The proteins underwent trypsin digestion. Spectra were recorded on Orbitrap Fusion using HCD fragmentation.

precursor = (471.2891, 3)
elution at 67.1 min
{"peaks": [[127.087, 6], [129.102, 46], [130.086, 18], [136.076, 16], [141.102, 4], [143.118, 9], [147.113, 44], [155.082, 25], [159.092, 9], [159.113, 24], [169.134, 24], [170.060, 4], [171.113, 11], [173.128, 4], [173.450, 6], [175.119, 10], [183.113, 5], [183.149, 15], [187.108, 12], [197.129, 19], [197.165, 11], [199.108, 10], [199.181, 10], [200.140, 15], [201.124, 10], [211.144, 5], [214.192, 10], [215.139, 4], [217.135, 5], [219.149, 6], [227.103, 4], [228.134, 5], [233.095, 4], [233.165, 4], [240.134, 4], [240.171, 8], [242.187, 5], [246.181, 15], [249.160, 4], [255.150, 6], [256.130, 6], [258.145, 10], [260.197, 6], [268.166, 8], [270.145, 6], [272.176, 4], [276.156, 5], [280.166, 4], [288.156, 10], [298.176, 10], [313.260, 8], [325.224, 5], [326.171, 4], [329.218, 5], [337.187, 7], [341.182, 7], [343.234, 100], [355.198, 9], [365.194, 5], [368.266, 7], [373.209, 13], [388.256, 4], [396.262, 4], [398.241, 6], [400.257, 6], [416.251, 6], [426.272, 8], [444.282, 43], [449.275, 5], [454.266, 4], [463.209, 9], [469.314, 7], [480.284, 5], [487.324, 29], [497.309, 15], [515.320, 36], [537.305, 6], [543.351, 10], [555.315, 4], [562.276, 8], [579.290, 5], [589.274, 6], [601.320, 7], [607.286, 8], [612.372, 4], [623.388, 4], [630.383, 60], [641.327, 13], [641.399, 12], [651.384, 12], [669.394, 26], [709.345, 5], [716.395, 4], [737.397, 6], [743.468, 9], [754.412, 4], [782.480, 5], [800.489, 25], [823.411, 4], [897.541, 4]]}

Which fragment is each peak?
PG-CO internal (127.087); y1-H2O (129.102); y1-NH3 (130.086); GI-CO internal (143.118); y1 (147.113); PG internal (155.082); SV-CO internal (159.113); VP-CO internal (169.134); GI internal (171.113); IS-CO internal (173.128); IS-H2O internal (183.113); SV internal (187.108); VP internal (197.129); TP internal (199.108); IS internal (201.124); a2 (214.192); GIS-H2O internal (240.134); b2 (242.187); y2 (246.181); b5-H2O^2 (249.160); GIS internal (258.145); PGI internal (268.166); ISS-H2O internal (270.145); y5^2 (272.176); ISS internal (288.156); b6-NH3^2 (298.176); y3-H2O (325.224); b3 (329.218); SVPG internal (341.182); y3 (343.234); PGIS internal (355.198); a4 (388.256); b4-H2O (398.241); b4 (416.251); y4-H2O (426.272); y4 (444.282); y9^2 (449.275); PGISV internal (454.266); a5 (487.324); b5-H2O (497.309); b5 (515.320); y5 (543.351); PGISVT internal (555.315); b6 (612.372); y6 (630.383); a7 (641.399); b7-H2O (651.384); b7 (669.394); y7 (743.468); b8 (782.480); y8 (800.489); y9 (897.541)

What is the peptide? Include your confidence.
#1 KISSVPGISVTPVK, probability 99%
Likely also present: RDFSTPFVC[+57.0215]GAR, charge 3, m/z 471.56; its peaks: y1 (175.119); y4 (463.209); y5 (562.276); b5 (607.286); y6 (709.345)